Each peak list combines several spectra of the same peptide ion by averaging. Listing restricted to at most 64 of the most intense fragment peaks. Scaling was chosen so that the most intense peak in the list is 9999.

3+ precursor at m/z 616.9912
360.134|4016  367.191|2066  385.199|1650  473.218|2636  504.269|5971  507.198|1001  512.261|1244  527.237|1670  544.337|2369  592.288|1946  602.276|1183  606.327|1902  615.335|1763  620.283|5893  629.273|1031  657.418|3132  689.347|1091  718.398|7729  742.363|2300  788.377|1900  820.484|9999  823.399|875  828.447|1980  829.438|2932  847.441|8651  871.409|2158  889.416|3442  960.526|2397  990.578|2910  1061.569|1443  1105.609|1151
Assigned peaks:
360.134: b3
473.218: b4
504.269: y5
512.261: int(PATLE)
592.288: a5
602.276: b5-H2O
606.327: y12-H2O(2+)
615.335: y12(2+)
620.283: b5
718.398: y7
788.377: b7
829.438: y8-H2O
847.441: y8
871.409: b8-H2O
889.416: b8
960.526: y9
1061.569: y10
What it could be:
- TEEIFPATLETISNVGK [0.99]
Monoisotopic mass: 1847.9517 Da; Intensity explained: 63%; Backbone bonds with an ion: 8 of 16

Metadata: The sample was prepared from Zea mays. Fragmentation technique: CID.